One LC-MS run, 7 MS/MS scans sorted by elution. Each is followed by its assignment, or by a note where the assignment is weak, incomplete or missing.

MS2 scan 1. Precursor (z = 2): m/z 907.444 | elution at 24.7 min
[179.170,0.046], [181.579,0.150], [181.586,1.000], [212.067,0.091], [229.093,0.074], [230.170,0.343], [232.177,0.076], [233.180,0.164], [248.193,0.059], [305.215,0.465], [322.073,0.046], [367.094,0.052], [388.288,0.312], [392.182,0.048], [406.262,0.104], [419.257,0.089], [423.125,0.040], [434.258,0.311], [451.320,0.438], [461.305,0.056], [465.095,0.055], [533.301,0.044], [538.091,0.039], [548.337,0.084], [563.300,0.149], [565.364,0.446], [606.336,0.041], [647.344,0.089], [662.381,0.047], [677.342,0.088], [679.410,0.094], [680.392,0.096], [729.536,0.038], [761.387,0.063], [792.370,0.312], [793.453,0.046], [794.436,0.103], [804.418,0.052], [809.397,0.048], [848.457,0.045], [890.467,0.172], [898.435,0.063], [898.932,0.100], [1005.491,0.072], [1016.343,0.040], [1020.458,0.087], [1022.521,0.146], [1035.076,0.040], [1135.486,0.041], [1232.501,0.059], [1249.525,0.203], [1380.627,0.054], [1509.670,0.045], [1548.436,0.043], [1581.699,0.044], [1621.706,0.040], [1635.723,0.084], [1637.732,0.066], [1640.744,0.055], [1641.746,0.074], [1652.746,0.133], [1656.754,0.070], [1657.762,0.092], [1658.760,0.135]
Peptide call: (tmtpro)-EENDNNNDNK(tmtpro) [almost certain]
PTMs: a TMTpro tag on the N-terminus and a TMTpro tag on K10; Bond coverage: 8 of 9; Observed mass: 1812.873 Da
Fragment annotation: y1 +K(tmtpro) 451.320 | y2 +N 565.364 | y3 +D 680.392 | y4 +N 794.436 | y6 +NN 1022.521 | y9 +END 1380.627 | b1 +(tmtpro)-E 434.258 | b2 +E 563.300 | b3 +N 677.342 | b4 +D 792.370 | b6 +NN 1020.458 | b8 +ND 1249.525 | y2-NH3 548.337 | y3-H2O 662.381 | y5-H2O 890.467 | y6-NH3 1005.491 | b8-NH3 1232.501 | a1 406.262 | prec-H2O²⁺ 898.435 | prec-NH3²⁺ 898.932 | tag ion 305.215

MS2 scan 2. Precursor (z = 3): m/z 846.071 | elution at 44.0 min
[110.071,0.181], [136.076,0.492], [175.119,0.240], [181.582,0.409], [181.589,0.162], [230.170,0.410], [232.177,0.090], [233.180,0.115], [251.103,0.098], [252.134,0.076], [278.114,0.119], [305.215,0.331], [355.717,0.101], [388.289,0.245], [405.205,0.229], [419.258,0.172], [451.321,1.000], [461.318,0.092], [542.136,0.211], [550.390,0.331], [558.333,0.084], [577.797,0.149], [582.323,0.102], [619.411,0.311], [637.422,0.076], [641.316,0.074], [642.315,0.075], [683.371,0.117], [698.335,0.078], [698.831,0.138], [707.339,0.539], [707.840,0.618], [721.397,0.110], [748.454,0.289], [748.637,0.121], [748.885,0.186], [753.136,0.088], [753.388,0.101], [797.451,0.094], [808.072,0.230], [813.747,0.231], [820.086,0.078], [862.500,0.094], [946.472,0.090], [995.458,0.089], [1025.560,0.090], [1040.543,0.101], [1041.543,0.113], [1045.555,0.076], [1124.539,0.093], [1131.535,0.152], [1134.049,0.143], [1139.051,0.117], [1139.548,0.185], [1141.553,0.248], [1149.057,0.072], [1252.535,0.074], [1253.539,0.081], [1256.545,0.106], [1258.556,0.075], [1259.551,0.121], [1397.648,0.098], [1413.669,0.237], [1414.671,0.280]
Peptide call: (tmtpro)-RNYTSNNSGDYNES(ph)VK(tmtpro) [almost certain]
PTMs: a TMTpro tag on the N-terminus, phosphorylation on S14 and a TMTpro tag on K16; Bond coverage: 6 of 15; Observed mass: 2535.191 Da
Fragment annotation: y1 +K(tmtpro) 451.321 | y2 +V 550.390 | b1 +(tmtpro)-R 461.318 | b6 1040.543 | b7²⁺ +N 577.797 | b10 +SGD 1413.669 | b10²⁺ 707.339 | y3-H3PO4 619.411 | y4-H3PO4 748.454 | y5-H3PO4 862.500 | y6-H3PO4 1025.560 | b2-NH3 558.333 | b3-NH3 721.397 | b9-NH3²⁺ 641.316 | b10-H2O²⁺ 698.335 | b10-NH3²⁺ 698.831 | Imm-Y 136.076 | tag ion 305.215 | b10²⁺ iso1 707.840 | b6 iso1 1041.543 | b10 iso1 1414.671

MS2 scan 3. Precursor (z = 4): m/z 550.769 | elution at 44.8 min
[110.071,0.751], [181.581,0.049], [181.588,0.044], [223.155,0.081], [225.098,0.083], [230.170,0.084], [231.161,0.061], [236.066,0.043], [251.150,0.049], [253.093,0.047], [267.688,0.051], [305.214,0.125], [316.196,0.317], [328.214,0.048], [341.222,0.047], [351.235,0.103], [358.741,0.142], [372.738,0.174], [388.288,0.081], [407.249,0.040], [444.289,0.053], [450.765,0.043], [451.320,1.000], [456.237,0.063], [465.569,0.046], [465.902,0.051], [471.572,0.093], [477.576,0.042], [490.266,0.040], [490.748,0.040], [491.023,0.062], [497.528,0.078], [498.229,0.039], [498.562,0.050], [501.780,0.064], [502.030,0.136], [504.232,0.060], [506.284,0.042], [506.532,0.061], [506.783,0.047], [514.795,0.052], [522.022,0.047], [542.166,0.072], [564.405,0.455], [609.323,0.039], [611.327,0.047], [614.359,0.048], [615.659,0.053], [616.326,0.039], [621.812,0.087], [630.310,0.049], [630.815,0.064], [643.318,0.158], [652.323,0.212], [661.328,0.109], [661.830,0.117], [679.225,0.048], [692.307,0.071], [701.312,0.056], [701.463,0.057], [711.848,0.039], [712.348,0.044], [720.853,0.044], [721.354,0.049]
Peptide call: (tmtpro)-RTS(ph)IS(ph)SQC(cam)DHIK(tmtpro) [more likely than not]; alternatively (tmtpro)-RT(ph)SIS(ph)SQC(cam)DHIK(tmtpro) [less likely]; alternatively (tmtpro)-RTS(ph)ISS(ph)QC(cam)DHIK(tmtpro) [less likely]
Too few site-determining ions to place the modification firmly.
Observed mass: 2199.047 Da
Fragment annotation for the leading candidate: y1 +K(tmtpro) 451.320 | y2 +I 564.405 | y3 +H 701.463 | y3²⁺ 351.235 | b1²⁺ +(tmtpro)-R 231.161 | y8-H3PO4²⁺ 630.815 | b3-H3PO4²⁺ 316.196 | b4-H3PO4²⁺ 372.738 | b5-H3PO4²⁺ 456.237 | b9-H3PO4²⁺ 701.312 | HI-CO internal 223.155 | DH-CO internal 225.098 | HI internal 251.150 | DH internal 253.093 | Imm-H 110.071 | tag ion 305.214

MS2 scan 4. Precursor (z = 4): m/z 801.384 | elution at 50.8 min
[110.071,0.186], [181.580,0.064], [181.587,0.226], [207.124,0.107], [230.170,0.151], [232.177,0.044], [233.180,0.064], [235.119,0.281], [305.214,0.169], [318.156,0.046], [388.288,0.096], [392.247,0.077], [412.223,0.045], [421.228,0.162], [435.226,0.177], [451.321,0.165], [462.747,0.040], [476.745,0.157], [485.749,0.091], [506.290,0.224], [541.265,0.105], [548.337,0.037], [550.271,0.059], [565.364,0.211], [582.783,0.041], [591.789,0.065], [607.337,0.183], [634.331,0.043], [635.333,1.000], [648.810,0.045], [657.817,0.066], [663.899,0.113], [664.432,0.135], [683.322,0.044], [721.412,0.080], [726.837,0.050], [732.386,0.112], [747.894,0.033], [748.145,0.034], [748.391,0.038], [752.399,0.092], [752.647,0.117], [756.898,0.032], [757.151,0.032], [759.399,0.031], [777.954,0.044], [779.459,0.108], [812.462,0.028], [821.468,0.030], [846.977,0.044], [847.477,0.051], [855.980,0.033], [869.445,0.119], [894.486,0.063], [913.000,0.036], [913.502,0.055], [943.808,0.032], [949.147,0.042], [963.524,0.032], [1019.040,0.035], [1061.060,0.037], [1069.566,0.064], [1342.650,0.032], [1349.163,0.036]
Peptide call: (tmtpro)-SNEPHT(ph)ETNSS(ph)IDK(tmtpro)DDVNK(tmtpro) [about even]; alternatively (tmtpro)-SNEPHT(ph)ETNS(ph)SIDK(tmtpro)DDVNK(tmtpro) [less likely]; alternatively (tmtpro)-SNEPHTET(ph)NSS(ph)IDK(tmtpro)DDVNK(tmtpro) [less likely]; alternatively (tmtpro)-SNEPHTET(ph)NS(ph)SIDK(tmtpro)DDVNK(tmtpro) [less likely]
Too few site-determining ions to place the modification firmly.
Observed mass: 3201.507 Da
Fragment annotation for the leading candidate: y1 +K(tmtpro) 451.321 | y2 +N 565.364 | y3 +V 664.432 | y4 +D 779.459 | y5 +D 894.486 | y6²⁺ +K(tmtpro) 663.899 | y7²⁺ +D 721.412 | y8²⁺ +I 777.954 | b1 +(tmtpro)-S 392.247 | b2 +N 506.290 | b3 +E 635.333 | b4 +P 732.386 | b5 +H 869.445 | b5²⁺ 435.226 | y2-NH3 548.337 | y9-H3PO4²⁺ 812.462 | y10-H3PO4²⁺ 855.980 | y11-H3PO4²⁺ 913.000 | y12-H3PO4²⁺ 963.524 | b6-H3PO4²⁺ 476.745 | b7-H3PO4²⁺ 541.265 | b8-H3PO4²⁺ 591.789 | b9-H3PO4²⁺ 648.810 | a3 607.337 | PH-CO internal 207.124 | PH internal 235.119 | Imm-H 110.071 | tag ion 305.214 | y11-H3PO4²⁺ iso1 913.502

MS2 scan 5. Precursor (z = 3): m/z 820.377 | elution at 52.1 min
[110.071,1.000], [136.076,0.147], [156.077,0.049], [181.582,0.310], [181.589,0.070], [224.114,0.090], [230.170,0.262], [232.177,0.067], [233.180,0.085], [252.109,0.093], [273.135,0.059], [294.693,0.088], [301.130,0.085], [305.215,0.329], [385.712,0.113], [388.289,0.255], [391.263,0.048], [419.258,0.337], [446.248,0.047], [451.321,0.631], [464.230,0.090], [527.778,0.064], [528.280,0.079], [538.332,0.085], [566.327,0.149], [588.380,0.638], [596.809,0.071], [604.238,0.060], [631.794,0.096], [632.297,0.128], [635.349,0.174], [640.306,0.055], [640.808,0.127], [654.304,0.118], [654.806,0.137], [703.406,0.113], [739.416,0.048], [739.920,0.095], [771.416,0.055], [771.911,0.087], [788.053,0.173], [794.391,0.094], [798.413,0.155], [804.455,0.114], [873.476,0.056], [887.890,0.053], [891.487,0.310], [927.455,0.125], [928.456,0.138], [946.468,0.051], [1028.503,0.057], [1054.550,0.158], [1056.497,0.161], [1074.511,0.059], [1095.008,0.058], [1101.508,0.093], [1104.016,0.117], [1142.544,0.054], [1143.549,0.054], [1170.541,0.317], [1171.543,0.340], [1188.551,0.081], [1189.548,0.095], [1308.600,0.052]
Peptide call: (tmtpro)-NFS(ph)YEENHYSTDHK(tmtpro) [almost certain]
PTMs: a TMTpro tag on the N-terminus, phosphorylation on S3 and a TMTpro tag on K14; Bond coverage: 8 of 13; Observed mass: 2458.109 Da
Fragment annotation: y1 +K(tmtpro) 451.321 | y2 +H 588.380 | y2²⁺ 294.693 | y3 +D 703.406 | y4 +T 804.455 | y5 +S 891.487 | y5²⁺ 446.248 | y6 +Y 1054.550 | y6²⁺ 527.778 | b1 +(tmtpro)-N 419.258 | b2 +F 566.327 | y5-H2O 873.476 | b3-H3PO4 635.349 | b4-H3PO4 798.413 | b5-H3PO4 927.455 | b6-H3PO4 1056.497 | b7-H3PO4 1170.541 | b8-H3PO4²⁺ 654.304 | a1 391.263 | a2 538.332 | NH-CO internal 224.114 | NH internal 252.109 | HY-CO internal 273.135 | HY internal 301.130 | Imm-H 110.071 | Imm-Y 136.076 | tag ion 305.215 | y6²⁺ iso1 528.280 | b8-H3PO4²⁺ iso1 654.806 | b5-H3PO4 iso1 928.456 | b7-H3PO4 iso1 1171.543

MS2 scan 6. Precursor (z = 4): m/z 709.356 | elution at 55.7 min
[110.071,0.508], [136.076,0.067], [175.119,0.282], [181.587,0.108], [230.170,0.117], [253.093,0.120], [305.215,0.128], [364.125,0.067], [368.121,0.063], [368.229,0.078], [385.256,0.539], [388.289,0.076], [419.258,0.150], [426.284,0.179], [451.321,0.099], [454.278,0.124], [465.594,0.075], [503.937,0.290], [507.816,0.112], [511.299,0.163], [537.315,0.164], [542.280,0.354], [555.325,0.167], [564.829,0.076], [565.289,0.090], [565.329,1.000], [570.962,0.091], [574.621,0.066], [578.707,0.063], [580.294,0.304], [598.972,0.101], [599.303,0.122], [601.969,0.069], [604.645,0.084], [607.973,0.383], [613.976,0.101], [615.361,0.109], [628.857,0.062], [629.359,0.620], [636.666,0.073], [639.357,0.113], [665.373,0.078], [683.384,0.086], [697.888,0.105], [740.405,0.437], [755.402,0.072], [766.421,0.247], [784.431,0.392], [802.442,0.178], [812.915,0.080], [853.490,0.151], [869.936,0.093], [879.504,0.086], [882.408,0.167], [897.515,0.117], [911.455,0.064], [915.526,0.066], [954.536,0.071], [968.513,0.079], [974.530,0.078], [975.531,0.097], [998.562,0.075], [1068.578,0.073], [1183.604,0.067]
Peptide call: (tmtpro)-NK(tmtpro)YDQHDDNTITQTS(ph)PIR [almost certain]
PTMs: a TMTpro tag on the N-terminus, a TMTpro tag on K2 and phosphorylation on S15; Bond coverage: 13 of 17; Observed mass: 2833.395 Da
Fragment annotation: y1 +R 175.119 | y3 +PI 385.256 | y7 882.408 | b1 +(tmtpro)-N 419.258 | b2²⁺ +K(tmtpro) 426.284 | b3²⁺ +Y 507.816 | b4²⁺ +D 565.329 | b5²⁺ +Q 629.359 | b6²⁺ +H 697.888 | b6³⁺ 465.594 | b7²⁺ +D 755.402 | b7³⁺ 503.937 | b8²⁺ +D 812.915 | b8³⁺ 542.280 | b9²⁺ +N 869.936 | b9³⁺ 580.294 | b10³⁺ +T 613.976 | y3-NH3 368.229 | y4-H3PO4 454.278 | y5-H3PO4 555.325 | y6-H3PO4 683.384 | y7-H3PO4 784.431 | y8-H3PO4 897.515 | y9-H3PO4 998.562 | b10-H2O²⁺ 911.455 | HD internal 253.093 | HDD internal 368.121 | Imm-H 110.071 | Imm-Y 136.076 | tag ion 305.215

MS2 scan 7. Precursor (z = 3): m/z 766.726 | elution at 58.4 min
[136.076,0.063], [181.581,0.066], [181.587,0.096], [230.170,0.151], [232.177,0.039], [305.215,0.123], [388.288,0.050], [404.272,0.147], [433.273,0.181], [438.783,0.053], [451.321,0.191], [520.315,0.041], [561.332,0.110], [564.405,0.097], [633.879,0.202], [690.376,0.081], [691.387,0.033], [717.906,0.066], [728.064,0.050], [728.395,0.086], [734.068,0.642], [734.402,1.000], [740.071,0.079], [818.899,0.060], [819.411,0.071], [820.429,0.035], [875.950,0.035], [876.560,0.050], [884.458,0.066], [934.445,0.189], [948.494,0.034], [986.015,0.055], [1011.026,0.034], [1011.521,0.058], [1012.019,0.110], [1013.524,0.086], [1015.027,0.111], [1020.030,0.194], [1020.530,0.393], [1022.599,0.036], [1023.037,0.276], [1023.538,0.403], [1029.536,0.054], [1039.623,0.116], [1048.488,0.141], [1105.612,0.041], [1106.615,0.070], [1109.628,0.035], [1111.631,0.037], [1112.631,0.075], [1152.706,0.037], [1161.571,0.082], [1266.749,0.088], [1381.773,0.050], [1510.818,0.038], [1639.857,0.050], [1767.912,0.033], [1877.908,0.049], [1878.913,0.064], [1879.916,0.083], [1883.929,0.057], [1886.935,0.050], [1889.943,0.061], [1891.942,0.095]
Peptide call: (tmtpro)-QQEEDNLYS(ph)SRIK(tmtpro) [more likely than not]; alternatively (tmtpro)-QQEEDNLYSS(ph)RIK(tmtpro) [less likely]
Too few site-determining ions to place the modification firmly.
Observed mass: 2297.156 Da
Fragment annotation for the leading candidate: y1 +K(tmtpro) 451.321 | y2 +I 564.405 | y4²⁺ +SR 404.272 | b1 +(tmtpro)-Q 433.273 | b2 +Q 561.332 | b3 +E 690.376 | b4 +E 819.411 | b5 +D 934.445 | b6 +N 1048.488 | b7 +L 1161.571 | y5-H3PO4 876.560 | y5-H3PO4²⁺ 438.783 | y6-H3PO4 1039.623 | y6-H3PO4²⁺ 520.315 | y7-H3PO4 1152.706 | y8-H3PO4 1266.749 | y8-H3PO4²⁺ 633.879 | y9-H3PO4 1381.773 | y9-H3PO4²⁺ 691.387 | y10-H3PO4 1510.818 | y11-H3PO4 1639.857 | y11-H3PO4²⁺ 820.429 | y12-H3PO4 1767.912 | y12-H3PO4²⁺ 884.458 | b11-H3PO4²⁺ 818.899 | prec-H3PO4³⁺ 734.068 | Imm-Y 136.076 | tag ion 305.215 | prec-H3PO4³⁺ iso1 734.402

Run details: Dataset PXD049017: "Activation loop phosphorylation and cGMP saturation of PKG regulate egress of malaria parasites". Species: Plasmodium falciparum 3D7. Saponin-lysed schizonts, urea extraction, LysC/trypsin digestion, TMTpro 18-plex labelling, SMOAC (TiO2 and Fe-NTA) phosphopeptide enrichment, high-pH reversed-phase fractionation; nanoLC on 50 cm EASY-Spray column, Orbitrap DDA with HCD MS2 and SPS MS3. Recorded for this sample: strain: 3D7; material: schizonts; treatment: compound 2 for 2 h then washout for 15 min; extract: phosphopeptides (SMOAC TiO2 and Fe-NTA), high pH reversed-phase fraction; tmt mix: PKG-GFP control, pkg T695A and pkg T695E lines (rapamycin treated), 3 biological x 2 technical replicates; fraction: 4. The protease here was trypsin. MS2 spectra: HCD, acquired on Orbitrap Eclipse.